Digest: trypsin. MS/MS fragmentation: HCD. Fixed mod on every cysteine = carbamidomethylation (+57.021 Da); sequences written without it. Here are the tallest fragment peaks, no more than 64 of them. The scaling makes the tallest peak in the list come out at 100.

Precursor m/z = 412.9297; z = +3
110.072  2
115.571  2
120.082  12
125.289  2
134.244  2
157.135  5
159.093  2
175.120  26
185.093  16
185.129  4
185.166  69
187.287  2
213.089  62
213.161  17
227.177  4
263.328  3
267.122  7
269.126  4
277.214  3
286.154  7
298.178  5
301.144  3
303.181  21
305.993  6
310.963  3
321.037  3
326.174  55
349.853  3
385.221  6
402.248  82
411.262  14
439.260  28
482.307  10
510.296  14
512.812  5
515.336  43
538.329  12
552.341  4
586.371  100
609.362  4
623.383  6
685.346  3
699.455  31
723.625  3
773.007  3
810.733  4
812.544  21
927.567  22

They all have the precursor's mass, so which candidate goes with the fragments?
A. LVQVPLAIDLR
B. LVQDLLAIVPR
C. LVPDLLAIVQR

Answer: C
How many b and y ions does each candidate match? 3 for A, 3 for B and 11 for C.

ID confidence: 0.99
Fragment annotation: y1 +R (175.120), y2 +Q (303.181), y3 +V (402.248), y4 +I (515.336), y5 +A (586.371), y6 +L (699.455), y7 +L (812.544), y8 +D (927.567), y9++ +P (512.812), b2 +LV (213.161), b5 +PDL (538.329), y2-NH3 (286.154), y3-NH3 (385.221), a2 (185.166), int LA-CO (157.135), int PD-CO (185.093), int LA (185.129), int PD (213.089), int LL (227.177), int PDL (326.174), int PDLL (439.260), int PDLLA (510.296), int PDLLAI (623.383)